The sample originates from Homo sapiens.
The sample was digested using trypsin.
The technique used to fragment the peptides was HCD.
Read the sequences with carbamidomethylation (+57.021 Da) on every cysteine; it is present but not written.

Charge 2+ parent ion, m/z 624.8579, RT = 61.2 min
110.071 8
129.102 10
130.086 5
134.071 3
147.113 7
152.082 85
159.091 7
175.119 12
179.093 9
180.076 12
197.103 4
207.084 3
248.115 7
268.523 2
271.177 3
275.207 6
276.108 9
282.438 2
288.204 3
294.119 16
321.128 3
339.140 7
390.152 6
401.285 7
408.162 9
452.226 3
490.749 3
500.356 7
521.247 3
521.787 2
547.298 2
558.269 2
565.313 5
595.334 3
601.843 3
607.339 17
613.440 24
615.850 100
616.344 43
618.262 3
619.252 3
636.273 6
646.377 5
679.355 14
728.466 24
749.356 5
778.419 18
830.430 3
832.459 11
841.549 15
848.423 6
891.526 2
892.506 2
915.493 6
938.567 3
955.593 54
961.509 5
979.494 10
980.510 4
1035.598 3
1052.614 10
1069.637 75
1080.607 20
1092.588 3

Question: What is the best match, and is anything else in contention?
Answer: [Acetyl]-HNNLDLVIIR (very strong, 99%)

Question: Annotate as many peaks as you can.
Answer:
| m/z | ion |
|---|---|
| 175.12 | y1 |
| 288.20 | y2 |
| 401.29 | y3 |
| 500.36 | y4 |
| 613.44 | y5 |
| 728.47 | y6 |
| 841.55 | y7 |
| 955.59 | y8 |
| 1069.64 | y9 |
| 180.08 | b1 |
| 294.12 | b2 |
| 408.16 | b3 |
| 521.25 | b4 |
| 636.27 | b5 |
| 749.36 | b6 |
| 848.42 | b7 |
| 961.51 | b8 |
| 271.18 | y2-NH3 |
| 938.57 | y8-NH3 |
| 1052.61 | y9-NH3 |
| 276.11 | b2-H2O |
| 390.15 | b3-H2O |
| 618.26 | b5-H2O |
| 619.25 | b5-NH3 |
| 152.08 | a1 |
| 615.85 | parent-H2O 2+ |
| 616.34 | parent-NH3 2+ |
| 110.07 | immonium H |

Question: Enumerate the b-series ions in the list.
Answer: b1, b2, b3, b4, b5, b6, b7 and b8.

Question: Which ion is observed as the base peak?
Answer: The peak at m/z 615.850 belongs to parent-H2O 2+, i.e. the whole peptide after loss of water.

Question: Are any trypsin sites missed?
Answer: Count: 0.

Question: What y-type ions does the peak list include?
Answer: y1, y2, y3, y4, y5, y6, y7, y8 and y9.